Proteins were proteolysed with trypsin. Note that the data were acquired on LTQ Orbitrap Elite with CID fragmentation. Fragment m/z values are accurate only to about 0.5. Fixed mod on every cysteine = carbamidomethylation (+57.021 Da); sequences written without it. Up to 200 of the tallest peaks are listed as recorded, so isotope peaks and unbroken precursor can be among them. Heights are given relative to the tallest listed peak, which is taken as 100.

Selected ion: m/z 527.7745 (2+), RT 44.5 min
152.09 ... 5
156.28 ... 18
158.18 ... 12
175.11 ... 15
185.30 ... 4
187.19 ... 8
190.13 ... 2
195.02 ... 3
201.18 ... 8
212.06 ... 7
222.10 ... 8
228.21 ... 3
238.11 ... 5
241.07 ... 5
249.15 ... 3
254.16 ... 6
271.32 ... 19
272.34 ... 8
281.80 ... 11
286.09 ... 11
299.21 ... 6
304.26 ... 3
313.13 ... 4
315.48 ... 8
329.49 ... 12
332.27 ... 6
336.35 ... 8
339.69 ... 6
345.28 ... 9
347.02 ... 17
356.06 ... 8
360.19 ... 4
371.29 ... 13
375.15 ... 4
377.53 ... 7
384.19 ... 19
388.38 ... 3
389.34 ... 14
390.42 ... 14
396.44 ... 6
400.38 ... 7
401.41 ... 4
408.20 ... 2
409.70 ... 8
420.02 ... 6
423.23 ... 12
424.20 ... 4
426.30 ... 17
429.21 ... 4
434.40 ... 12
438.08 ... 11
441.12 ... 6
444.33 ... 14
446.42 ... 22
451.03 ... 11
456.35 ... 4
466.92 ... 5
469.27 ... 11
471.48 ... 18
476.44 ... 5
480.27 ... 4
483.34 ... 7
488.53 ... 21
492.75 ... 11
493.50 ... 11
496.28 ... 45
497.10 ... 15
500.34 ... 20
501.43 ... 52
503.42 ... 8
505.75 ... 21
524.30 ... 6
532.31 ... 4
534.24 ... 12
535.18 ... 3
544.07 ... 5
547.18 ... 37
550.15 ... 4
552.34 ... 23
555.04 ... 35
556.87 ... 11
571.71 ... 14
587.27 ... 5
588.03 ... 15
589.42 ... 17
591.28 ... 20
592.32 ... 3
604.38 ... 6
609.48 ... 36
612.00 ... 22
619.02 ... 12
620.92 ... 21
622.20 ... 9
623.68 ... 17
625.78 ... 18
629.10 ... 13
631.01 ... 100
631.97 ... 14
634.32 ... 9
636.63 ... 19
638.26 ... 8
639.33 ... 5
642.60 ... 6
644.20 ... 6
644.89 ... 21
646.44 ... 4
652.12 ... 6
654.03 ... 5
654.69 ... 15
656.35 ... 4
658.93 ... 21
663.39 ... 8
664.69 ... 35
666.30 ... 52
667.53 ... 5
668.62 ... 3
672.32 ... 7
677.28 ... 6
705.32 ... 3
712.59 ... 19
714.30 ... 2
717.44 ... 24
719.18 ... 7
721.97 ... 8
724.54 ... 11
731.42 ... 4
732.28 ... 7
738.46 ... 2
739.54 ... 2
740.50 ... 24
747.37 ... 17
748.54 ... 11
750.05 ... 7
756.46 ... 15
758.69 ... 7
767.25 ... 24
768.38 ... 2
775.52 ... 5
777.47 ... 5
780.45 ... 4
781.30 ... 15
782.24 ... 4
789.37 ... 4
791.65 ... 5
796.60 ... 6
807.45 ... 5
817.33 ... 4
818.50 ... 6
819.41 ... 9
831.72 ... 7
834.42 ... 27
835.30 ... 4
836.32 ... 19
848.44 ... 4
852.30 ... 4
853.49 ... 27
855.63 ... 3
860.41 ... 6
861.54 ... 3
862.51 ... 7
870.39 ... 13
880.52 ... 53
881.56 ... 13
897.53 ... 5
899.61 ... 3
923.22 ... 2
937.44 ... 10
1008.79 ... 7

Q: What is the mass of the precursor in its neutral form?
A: Neutral mass = 2 × (m/z − 1.00728) = 1053.534 Da.

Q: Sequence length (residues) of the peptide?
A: Residues: 8.

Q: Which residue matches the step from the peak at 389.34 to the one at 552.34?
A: That is a gap of 163.00, so it matches tyrosine (Y) (residue mass 163.06).

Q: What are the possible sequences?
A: [+27.9949]-RNFGYTLR
P(correct): 0.85
Other possibilities: -

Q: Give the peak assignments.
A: y(1) at 175.11; y(3) at 389.34; y(4) at 552.34; y(5) at 609.48; y(6) at 756.46; y(7) at 870.39; b(1) at 185.30; b(2) at 299.21; b(3) at 446.42; b(4) at 503.42; b(5) at 666.30; b(7) at 880.52; y(1)-NH3 at 158.18; y(3)-H2O at 371.29; y(6)-H2O at 738.46; b(3)-NH3 at 429.21; b(7)-H2O at 862.51; a(2) or y(2)-NH3 at 271.32; b(7) isotope at 881.56

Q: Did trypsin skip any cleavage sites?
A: It contains 1, located after R1.